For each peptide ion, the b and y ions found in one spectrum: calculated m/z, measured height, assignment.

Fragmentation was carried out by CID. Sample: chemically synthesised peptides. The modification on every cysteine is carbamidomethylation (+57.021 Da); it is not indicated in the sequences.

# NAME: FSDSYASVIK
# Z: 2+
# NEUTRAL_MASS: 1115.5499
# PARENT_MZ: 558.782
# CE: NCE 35
Ion m/z | rel. int. | Ion
:-: | :-: | :-:
235.108 | 25 | b2
260.197 | 7 | y2
350.135 | 9 | b3
359.265 | 4 | y3
437.167 | 12 | b4
441.732 | 5 | y8 2+
446.297 | 19 | y4
485.248 | 1 | y9 2+
517.334 | 37 | y5
600.230 | 9 | b5
671.267 | 6 | b6
680.398 | 32 | y6
758.299 | 2 | b7
767.430 | 32 | y7
857.368 | 3 | b8
882.457 | 100 | y8
969.489 | 25 | y9
970.452 | 17 | b9

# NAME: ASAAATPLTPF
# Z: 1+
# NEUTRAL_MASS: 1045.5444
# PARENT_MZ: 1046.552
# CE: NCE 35
Ion m/z | rel. int. | Ion
:-: | :-: | :-:
364.187 | 2 | y3
473.235 | 7 | b6
574.324 | 69 | y5
675.371 | 13 | y6
683.372 | 15 | b8
784.420 | 100 | b9
817.445 | 2 | y8
881.473 | 25 | b10
888.483 | 2 | y9

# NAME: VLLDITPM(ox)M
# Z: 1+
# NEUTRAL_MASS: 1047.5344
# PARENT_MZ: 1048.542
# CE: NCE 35
Ion m/z | rel. int. | Ion
:-: | :-: | :-:
297.094 | 2 | y2
394.146 | 100 | y3
441.271 | 3 | b4
495.194 | 36 | y4
554.355 | 2 | b5
608.278 | 4 | y5
655.403 | 28 | b6
723.305 | 4 | y6
752.455 | 3 | b7
836.389 | 8 | y7
899.491 | 10 | b8

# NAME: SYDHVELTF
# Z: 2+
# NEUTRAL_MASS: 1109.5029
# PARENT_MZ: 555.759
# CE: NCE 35
Ion m/z | rel. int. | Ion
:-: | :-: | :-:
166.086 | 24 | y1
251.103 | 1 | b2
267.134 | 36 | y2
373.198 | 3 | y6 2+
380.218 | 9 | y3
422.695 | 2 | b7 2+
473.219 | 69 | b8 2+
503.188 | 2 | b4
509.261 | 3 | y4
512.243 | 1 | y8 2+
602.257 | 6 | b5
608.329 | 1 | y5
731.299 | 22 | b6
844.384 | 62 | b7
860.415 | 5 | y7
945.431 | 100 | b8

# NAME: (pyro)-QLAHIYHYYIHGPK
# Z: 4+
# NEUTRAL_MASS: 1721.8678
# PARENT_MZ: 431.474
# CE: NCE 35
Ion m/z | rel. int. | Ion
:-: | :-: | :-:
147.113 | 6 | y1
219.627 | 11 | y4 2+
225.123 | 4 | b2
244.166 | 9 | y2
273.655 | 4 | b5 2+
276.169 | 4 | y5 2+
282.813 | 5 | b7 3+
296.160 | 2 | b3
301.187 | 78 | y3
338.843 | 25 | y8 3+
357.700 | 27 | y6 2+
393.198 | 30 | y9 3+
423.716 | 16 | b7 2+
433.219 | 2 | b4
438.246 | 15 | y4
439.232 | 31 | y7 2+
474.903 | 74 | b11 3+
476.579 | 100 | y11 3+
493.910 | 41 | b12 3+
500.258 | 80 | y12 3+
505.248 | 24 | b8 2+
507.761 | 32 | y8 2+
526.261 | 18 | b13 3+
537.953 | 2 | y13 3+
546.303 | 33 | b5
551.330 | 26 | y5
586.780 | 45 | b9 2+
589.293 | 10 | y9 2+
643.322 | 42 | b10 2+
645.835 | 16 | y10 2+
709.367 | 19 | b6
711.851 | 5 | b11 2+
714.393 | 21 | y6
740.362 | 29 | b12 2+
749.883 | 3 | y12 2+
846.426 | 7 | b7
877.457 | 8 | y7
1009.489 | 4 | b8
1172.552 | 3 | b9

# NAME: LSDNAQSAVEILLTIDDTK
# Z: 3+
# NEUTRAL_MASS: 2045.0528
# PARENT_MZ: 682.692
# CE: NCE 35
Ion m/z | rel. int. | Ion
:-: | :-: | :-:
201.123 | 3 | b2
248.160 | 3 | y2
403.219 | 6 | y7 2+
430.193 | 3 | b4
459.761 | 31 | y8 2+
478.214 | 19 | y4
501.230 | 12 | b5
516.303 | 9 | y9 2+
580.824 | 6 | y10 2+
591.298 | 47 | y5
629.289 | 25 | b6
630.358 | 12 | y11 2+
665.877 | 19 | y12 2+
692.346 | 38 | y6
709.393 | 9 | y13 2+
716.321 | 3 | b7
773.422 | 16 | y14 2+
787.358 | 100 | b8
805.430 | 72 | y7
808.941 | 6 | y15 2+
865.962 | 6 | y16 2+
886.427 | 19 | b9
918.514 | 22 | y8
923.476 | 31 | y17 2+
966.992 | 9 | y18 2+
1015.469 | 56 | b10
1031.598 | 3 | y9
1128.553 | 66 | b11
1160.641 | 6 | y10
1241.637 | 25 | b12

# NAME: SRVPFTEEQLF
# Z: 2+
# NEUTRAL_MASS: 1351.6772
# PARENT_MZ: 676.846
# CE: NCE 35
Ion m/z | rel. int. | Ion
:-: | :-: | :-:
244.140 | 2 | b2
279.170 | 4 | y2
343.209 | 6 | b3
407.229 | 1 | y3
536.271 | 4 | y4
537.764 | 12 | b9 2+
587.330 | 7 | b5
594.306 | 100 | b10 2+
665.314 | 1 | y5
688.378 | 3 | b6
766.362 | 4 | y6
817.420 | 6 | b7
946.463 | 4 | b8
1010.483 | 8 | y8
1074.521 | 13 | b9
1109.551 | 2 | y9
1187.605 | 3 | b10

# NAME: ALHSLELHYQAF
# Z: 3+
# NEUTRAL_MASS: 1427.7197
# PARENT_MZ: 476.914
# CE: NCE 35
Ion m/z | rel. int. | Ion
:-: | :-: | :-:
166.086 | 44 | y1
237.123 | 12 | y2
322.187 | 1 | b3
389.698 | 4 | y6 2+
451.248 | 2 | b8 2+
532.780 | 2 | b9 2+
632.328 | 100 | b11 2+
651.346 | 2 | b6
901.489 | 1 | b8